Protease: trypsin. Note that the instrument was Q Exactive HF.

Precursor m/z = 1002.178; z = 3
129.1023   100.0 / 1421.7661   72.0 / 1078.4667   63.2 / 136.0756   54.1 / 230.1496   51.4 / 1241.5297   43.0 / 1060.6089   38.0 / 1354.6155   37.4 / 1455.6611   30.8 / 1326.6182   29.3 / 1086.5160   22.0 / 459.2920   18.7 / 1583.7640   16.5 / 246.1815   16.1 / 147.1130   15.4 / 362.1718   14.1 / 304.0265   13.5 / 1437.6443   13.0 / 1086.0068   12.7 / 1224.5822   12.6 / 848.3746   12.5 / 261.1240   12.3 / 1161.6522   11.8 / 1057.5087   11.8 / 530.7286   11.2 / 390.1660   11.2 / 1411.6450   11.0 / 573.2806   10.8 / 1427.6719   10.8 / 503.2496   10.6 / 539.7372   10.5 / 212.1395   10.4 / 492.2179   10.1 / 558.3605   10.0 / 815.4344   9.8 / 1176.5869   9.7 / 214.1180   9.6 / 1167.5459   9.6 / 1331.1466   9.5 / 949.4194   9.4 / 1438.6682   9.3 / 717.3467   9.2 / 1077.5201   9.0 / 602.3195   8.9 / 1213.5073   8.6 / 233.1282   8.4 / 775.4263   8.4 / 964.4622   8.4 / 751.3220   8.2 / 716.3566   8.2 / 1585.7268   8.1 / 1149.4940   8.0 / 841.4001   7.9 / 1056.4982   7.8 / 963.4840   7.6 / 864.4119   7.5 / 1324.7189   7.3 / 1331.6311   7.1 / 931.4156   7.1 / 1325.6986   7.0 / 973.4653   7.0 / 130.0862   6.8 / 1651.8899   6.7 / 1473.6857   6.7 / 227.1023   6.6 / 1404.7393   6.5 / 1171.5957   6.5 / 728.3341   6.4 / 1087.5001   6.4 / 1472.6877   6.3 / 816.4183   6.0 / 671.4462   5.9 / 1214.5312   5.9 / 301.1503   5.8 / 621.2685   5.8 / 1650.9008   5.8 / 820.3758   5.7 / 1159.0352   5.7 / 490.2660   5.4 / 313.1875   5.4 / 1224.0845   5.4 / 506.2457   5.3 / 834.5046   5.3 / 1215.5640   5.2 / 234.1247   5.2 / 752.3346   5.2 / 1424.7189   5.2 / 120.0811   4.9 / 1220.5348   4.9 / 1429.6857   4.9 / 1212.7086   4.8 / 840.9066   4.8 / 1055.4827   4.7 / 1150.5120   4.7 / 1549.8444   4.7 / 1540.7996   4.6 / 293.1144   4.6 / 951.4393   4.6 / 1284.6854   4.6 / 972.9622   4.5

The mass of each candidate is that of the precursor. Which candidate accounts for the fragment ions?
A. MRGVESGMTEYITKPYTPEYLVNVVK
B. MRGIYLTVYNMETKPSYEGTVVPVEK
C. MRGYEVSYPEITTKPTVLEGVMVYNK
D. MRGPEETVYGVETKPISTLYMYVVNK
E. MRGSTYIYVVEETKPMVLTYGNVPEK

A, namely MRGVESGMTEYITKPYTPEYLVNVVK.

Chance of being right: 0.99
Fragment ions:
147.1130: y1
246.1815: y2
459.2920: y4
230.1496: y4(2+)
558.3605: y5
671.4462: y6
834.5046: y7
1060.6089: y9
1161.6522: y10
1324.7189: y11
1421.7661: y12
1650.9008: y14
573.2806: b5
848.3746: b8
949.4194: b9
1078.4667: b10
539.7372: b10(2+)
1241.5297: b11
621.2685: b11(2+)
1354.6155: b12
1455.6611: b13
728.3341: b13(2+)
1583.7640: b14
840.9066: b15(2+)
972.9622: b17(2+)
1086.0068: b19(2+)
1167.5459: b20(2+)
1224.0845: b21(2+)
129.1023: y1-H2O
130.0862: y1-NH3
1404.7393: y12-NH3
931.4156: b9-H2O
530.7286: b10-H2O(2+)
1437.6443: b13-H2O
1159.0352: b20-NH3(2+)
1215.5640: b21-NH3(2+)
820.3758: a8
1326.6182: a12
1427.6719: a13
214.1180: int(VN)
227.1023: int(PE)
233.1282: int(PY-CO)
261.1240: int(PY)
293.1144: int(EY)
313.1875: int(VNV)
362.1718: int(PYT)
390.1660: int(PEY)
490.2660: int(TKPY)
503.2496: int(PEYL)
602.3195: int(PEYLV)
716.3566: int(PEYLVN)
136.0756: immonium Y
973.4653: b17(2+) isotope
1086.5160: b19(2+) isotope
1224.5822: b21(2+) isotope